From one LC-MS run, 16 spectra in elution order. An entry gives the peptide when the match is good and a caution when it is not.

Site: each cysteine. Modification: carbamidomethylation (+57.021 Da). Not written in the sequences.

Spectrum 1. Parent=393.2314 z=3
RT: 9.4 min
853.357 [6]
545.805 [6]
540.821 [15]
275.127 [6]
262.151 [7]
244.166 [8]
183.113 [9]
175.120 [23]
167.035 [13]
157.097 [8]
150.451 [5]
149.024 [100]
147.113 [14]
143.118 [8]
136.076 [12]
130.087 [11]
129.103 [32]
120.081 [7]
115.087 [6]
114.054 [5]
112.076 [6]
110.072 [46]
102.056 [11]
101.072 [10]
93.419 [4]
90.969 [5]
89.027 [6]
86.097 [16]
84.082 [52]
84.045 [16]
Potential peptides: no peptide assigned
Neutral mass: 1176.672 Da

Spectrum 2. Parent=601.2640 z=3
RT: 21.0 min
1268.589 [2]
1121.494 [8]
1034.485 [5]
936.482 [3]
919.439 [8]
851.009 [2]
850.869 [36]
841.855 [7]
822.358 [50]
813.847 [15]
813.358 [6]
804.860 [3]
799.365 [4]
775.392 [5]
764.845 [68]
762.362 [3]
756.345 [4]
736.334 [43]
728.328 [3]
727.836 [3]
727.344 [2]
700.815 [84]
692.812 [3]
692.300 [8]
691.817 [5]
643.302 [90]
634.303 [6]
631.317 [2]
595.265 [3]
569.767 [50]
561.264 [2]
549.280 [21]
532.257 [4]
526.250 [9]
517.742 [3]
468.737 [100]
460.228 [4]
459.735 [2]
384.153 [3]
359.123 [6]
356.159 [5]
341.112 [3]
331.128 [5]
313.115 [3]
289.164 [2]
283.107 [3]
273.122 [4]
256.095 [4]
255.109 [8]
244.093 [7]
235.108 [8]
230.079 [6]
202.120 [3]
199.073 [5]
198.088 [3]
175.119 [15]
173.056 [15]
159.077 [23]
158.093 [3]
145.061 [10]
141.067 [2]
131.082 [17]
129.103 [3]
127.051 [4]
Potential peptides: unassigned
Neutral mass: 1800.770 Da

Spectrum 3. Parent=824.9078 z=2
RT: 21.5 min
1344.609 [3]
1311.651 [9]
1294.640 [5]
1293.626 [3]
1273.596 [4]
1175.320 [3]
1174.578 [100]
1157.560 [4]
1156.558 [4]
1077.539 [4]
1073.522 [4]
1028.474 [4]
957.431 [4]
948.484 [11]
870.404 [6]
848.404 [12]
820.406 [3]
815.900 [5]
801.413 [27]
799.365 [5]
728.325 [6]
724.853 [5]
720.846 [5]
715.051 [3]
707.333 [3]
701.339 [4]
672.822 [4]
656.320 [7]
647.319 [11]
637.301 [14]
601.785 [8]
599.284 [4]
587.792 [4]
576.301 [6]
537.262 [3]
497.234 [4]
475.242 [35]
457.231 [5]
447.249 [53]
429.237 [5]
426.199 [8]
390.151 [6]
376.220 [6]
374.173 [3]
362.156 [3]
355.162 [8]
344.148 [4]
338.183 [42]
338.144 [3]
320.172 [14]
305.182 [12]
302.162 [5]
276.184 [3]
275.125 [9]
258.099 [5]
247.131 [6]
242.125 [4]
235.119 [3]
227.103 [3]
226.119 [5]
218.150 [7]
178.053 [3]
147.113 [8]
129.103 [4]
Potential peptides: unknown
Neutral mass: 1647.801 Da

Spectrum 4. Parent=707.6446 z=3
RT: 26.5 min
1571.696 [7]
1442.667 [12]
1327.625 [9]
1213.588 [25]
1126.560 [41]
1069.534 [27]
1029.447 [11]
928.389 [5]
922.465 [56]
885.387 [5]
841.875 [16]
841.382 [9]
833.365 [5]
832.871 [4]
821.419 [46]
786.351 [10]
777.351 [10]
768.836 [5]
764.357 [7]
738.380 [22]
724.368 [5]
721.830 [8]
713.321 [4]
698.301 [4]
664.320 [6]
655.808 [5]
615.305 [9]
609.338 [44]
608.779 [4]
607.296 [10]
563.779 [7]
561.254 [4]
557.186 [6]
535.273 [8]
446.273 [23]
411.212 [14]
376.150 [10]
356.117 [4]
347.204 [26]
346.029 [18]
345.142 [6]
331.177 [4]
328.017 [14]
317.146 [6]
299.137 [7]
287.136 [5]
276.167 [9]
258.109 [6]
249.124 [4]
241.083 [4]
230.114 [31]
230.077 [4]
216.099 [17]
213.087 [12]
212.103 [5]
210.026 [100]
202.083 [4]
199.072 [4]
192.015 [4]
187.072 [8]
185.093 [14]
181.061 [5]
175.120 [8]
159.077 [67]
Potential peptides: unidentified
Neutral mass: 2119.912 Da

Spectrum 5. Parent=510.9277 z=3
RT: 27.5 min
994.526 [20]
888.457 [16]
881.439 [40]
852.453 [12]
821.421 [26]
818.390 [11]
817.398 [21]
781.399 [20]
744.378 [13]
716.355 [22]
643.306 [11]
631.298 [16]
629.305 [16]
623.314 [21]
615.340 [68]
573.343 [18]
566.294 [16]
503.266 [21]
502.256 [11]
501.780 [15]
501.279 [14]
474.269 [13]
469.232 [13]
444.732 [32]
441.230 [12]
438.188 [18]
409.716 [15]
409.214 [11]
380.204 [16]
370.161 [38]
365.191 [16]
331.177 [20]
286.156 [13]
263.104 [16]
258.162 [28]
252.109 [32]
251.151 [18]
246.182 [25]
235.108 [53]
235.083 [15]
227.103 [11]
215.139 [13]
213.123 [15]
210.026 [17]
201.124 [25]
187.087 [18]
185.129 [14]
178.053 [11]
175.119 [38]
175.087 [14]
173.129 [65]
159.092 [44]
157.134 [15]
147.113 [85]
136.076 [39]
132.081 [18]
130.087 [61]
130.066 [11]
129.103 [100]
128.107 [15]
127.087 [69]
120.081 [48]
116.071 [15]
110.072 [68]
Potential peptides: no reliable match
Neutral mass: 1529.761 Da

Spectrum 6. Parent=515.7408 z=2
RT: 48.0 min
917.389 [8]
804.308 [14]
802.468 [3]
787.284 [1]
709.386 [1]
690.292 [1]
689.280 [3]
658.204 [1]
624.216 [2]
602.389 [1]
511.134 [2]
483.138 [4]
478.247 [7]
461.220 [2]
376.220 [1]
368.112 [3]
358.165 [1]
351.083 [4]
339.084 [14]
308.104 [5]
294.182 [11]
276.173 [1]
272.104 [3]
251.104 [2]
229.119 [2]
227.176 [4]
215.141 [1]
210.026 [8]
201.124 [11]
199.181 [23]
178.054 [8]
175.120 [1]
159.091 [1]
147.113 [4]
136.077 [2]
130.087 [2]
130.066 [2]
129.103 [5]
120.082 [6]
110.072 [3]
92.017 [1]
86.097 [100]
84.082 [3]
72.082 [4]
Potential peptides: no peptide assigned
Neutral mass: 1029.467 Da

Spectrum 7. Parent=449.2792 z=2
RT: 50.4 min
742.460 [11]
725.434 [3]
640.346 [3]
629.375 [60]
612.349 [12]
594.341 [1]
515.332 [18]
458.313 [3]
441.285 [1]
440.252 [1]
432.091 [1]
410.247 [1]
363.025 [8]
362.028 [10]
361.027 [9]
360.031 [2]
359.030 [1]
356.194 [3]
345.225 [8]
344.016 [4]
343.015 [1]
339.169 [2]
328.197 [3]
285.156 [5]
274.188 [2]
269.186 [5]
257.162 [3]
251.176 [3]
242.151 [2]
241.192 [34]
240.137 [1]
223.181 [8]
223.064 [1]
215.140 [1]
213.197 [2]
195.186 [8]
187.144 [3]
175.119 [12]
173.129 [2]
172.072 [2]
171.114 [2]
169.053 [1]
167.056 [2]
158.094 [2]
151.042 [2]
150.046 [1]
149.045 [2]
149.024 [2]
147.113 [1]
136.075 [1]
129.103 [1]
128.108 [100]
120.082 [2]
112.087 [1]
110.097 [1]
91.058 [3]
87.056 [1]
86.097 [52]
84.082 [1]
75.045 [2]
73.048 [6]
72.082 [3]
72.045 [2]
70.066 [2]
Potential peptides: unassigned
Neutral mass: 896.544 Da

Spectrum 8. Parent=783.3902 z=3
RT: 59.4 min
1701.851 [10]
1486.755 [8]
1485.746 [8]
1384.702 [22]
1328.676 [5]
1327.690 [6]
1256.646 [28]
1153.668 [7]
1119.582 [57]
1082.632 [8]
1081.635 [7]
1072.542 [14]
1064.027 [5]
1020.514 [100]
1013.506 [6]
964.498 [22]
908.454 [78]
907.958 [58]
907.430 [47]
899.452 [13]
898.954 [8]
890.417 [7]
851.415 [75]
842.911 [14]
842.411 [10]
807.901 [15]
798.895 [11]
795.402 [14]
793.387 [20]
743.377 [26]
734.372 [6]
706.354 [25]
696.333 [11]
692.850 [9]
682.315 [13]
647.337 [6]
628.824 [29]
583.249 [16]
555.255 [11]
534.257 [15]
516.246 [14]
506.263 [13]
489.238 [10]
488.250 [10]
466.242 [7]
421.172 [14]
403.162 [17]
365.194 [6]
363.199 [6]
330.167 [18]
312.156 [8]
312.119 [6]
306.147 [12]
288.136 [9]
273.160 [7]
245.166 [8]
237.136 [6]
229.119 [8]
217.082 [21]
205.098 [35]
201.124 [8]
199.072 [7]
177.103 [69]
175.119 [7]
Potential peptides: unidentified
Neutral mass: 2347.149 Da

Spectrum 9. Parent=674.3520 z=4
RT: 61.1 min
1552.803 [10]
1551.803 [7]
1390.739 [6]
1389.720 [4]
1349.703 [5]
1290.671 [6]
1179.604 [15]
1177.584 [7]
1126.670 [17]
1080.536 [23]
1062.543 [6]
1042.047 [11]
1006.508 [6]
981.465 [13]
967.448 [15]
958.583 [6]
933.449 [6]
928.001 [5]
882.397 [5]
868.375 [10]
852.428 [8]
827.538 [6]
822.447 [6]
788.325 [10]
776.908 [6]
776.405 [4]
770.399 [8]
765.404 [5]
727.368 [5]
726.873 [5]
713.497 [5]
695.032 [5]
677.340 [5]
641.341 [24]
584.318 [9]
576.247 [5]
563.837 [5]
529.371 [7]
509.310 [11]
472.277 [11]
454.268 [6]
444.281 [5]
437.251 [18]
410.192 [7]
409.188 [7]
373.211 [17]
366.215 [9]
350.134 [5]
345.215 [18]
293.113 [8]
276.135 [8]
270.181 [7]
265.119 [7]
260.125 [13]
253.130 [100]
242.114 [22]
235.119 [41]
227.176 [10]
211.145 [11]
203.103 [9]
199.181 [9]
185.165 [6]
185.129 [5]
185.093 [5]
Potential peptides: not identified
Neutral mass: 2693.379 Da

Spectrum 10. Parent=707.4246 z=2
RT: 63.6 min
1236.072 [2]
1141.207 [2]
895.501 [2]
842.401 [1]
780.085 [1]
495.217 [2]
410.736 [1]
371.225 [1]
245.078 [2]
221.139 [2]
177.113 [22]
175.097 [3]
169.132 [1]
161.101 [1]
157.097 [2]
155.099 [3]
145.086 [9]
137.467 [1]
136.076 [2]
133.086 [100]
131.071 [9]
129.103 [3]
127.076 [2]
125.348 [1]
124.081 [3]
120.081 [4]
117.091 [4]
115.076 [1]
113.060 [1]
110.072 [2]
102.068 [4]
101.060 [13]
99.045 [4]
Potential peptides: no confident match
Neutral mass: 1412.835 Da

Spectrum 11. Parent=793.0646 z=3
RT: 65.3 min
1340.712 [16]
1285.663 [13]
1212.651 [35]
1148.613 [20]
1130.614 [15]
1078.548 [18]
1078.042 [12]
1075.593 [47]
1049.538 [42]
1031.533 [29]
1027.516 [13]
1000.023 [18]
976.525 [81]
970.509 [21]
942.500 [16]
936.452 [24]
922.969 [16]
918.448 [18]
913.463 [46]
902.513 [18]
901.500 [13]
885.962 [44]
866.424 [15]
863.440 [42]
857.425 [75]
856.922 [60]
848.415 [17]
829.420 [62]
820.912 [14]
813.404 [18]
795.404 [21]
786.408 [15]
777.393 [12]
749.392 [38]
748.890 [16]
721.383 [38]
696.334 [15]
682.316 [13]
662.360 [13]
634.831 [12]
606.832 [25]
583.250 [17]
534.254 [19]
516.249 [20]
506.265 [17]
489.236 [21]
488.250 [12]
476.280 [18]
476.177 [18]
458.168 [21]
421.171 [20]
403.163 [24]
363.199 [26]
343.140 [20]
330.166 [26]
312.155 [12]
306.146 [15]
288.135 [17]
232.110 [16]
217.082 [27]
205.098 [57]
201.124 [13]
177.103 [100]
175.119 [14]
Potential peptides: unknown
Neutral mass: 2376.172 Da

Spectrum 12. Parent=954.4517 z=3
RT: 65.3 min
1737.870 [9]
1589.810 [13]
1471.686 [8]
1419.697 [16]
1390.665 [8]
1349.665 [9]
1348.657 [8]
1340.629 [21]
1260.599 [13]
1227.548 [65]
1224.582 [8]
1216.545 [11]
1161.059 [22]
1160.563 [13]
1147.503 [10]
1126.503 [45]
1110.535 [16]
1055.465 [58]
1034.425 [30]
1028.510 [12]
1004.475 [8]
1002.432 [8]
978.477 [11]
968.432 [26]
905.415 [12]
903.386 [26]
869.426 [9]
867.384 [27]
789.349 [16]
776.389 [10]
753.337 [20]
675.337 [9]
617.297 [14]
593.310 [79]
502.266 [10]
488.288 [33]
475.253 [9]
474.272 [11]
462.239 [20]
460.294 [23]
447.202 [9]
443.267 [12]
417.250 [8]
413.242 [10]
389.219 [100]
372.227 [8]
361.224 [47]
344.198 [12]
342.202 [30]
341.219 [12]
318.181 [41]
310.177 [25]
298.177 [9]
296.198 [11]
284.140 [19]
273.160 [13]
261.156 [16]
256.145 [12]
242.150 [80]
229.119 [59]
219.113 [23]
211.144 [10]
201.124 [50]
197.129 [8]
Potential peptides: no reliable match
Neutral mass: 2860.333 Da

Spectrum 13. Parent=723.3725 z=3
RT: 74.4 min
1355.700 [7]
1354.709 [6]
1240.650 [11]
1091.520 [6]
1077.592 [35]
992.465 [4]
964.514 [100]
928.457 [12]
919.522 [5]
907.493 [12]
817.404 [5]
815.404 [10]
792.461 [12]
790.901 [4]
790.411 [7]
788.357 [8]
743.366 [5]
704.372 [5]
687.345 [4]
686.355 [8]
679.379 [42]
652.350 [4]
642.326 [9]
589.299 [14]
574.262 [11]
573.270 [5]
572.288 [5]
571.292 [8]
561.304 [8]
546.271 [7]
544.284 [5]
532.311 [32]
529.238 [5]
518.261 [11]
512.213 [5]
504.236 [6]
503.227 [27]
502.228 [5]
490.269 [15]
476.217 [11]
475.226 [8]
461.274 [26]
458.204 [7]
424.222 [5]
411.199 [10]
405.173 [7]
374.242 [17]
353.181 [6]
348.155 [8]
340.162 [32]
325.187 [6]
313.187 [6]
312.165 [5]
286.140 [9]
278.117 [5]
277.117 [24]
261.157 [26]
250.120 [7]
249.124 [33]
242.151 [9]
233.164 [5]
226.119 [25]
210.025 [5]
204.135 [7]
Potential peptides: unknown
Neutral mass: 2167.096 Da

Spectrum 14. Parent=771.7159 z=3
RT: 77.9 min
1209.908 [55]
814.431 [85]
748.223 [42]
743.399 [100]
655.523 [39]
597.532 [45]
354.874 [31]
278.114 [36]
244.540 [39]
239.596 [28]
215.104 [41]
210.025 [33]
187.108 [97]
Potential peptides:
1. DVSTLVDMLTYNFAPIEEQK (possible)
Neutral mass: 2312.126 Da
Ions assigned: a2 at 187.108 | b2 at 215.104 | YN internal at 278.114 | y6 at 743.399 | y7 at 814.431

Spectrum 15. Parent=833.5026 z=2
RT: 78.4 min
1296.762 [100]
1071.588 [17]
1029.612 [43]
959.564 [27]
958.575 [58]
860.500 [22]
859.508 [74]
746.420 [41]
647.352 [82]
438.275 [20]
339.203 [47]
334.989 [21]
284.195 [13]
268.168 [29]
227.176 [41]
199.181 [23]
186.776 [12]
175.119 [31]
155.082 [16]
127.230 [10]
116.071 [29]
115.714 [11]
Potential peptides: not identified
Neutral mass: 1664.991 Da

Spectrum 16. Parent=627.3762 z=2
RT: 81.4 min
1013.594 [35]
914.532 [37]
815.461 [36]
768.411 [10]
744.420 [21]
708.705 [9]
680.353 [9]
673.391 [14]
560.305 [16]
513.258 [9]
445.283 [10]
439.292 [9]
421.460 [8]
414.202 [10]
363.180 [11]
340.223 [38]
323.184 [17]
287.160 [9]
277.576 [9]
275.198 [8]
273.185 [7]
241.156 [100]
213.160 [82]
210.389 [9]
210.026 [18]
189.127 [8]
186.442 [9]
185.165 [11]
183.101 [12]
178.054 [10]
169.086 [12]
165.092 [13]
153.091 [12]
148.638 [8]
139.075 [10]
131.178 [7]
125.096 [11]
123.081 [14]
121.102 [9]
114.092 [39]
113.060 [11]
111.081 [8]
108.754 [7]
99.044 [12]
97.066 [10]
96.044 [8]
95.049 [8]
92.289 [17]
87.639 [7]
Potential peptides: no confident match
Neutral mass: 1252.738 Da

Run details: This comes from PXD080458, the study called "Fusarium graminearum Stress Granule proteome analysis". Biological source: Fusarium graminearum. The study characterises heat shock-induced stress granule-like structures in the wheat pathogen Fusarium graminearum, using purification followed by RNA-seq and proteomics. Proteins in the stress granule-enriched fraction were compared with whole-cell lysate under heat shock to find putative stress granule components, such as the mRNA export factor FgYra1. Proteins were subjected to digestion with trypsin. The instrument used was Q Exactive.